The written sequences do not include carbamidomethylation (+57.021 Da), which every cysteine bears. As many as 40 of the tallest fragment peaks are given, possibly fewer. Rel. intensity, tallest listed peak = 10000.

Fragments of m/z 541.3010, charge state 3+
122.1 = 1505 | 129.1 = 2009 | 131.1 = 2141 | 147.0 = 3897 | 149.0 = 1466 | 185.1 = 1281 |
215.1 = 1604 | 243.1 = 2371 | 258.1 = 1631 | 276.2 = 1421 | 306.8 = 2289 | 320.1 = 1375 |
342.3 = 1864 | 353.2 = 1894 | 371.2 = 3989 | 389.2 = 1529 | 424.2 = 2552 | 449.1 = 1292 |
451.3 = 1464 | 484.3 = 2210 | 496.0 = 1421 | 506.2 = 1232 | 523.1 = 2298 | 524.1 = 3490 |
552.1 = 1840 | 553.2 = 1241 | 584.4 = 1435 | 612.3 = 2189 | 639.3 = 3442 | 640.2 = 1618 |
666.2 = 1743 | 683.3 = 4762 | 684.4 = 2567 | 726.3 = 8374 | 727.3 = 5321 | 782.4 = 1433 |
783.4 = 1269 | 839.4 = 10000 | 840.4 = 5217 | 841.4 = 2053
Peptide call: LEQLQAVLSSYLEK via the M+1 peak
Est. probability: 0.90
Other candidates: nothing close
Mods: none
Molecular formula: C73H121N17O24
Explained intensity: 64%
Backbone bonds with an ion: 12 of 13
Residues whose order the peaks leave open: L1-E2
Peaks accounted for:
122.1 = 1505 [?] | 129.1 = 2009 [y1-H2O] | 131.1 = 2141 [?] | 147.0 = 3897 [y1] | 149.0 = 1466 [?] | 185.1 = 1281 [?] |
215.1 = 1604 [a2] | 243.1 = 2371 [b2] | 258.1 = 1631 [y2-H2O] | 276.2 = 1421 [y2] | 306.8 = 2289 [?] | 320.1 = 1375 [y5++] |
342.3 = 1864 [?] | 353.2 = 1894 [b3-H2O] | 371.2 = 3989 [b3] | 389.2 = 1529 [y3] | 424.2 = 2552 [?] | 449.1 = 1292 [?] |
451.3 = 1464 [?] | 484.3 = 2210 [b4] | 496.0 = 1421 [?] | 506.2 = 1232 [?] | 523.1 = 2298 [?] | 524.1 = 3490 [?] |
552.1 = 1840 [y4] | 553.2 = 1241 [?] | 584.4 = 1435 [?] | 612.3 = 2189 [b5] | 639.3 = 3442 [y5] | 640.2 = 1618 [y5 13C] |
666.2 = 1743 [?] | 683.3 = 4762 [b6] | 684.4 = 2567 [b6 13C] | 726.3 = 8374 [y6] | 727.3 = 5321 [?] | 782.4 = 1433 [b7] |
783.4 = 1269 [?] | 839.4 = 10000 [y7] | 840.4 = 5217 [y7 13C] | 841.4 = 2053 [?]

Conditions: organism=Mus musculus. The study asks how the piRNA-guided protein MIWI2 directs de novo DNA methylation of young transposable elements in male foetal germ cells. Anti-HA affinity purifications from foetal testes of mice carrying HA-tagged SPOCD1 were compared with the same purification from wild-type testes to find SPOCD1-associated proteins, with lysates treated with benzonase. The digest was prepared with trypsin. Instrument: Orbitrap Fusion Lumos; fragmentation: HCD. Fragment tolerance: 0.5 m/z.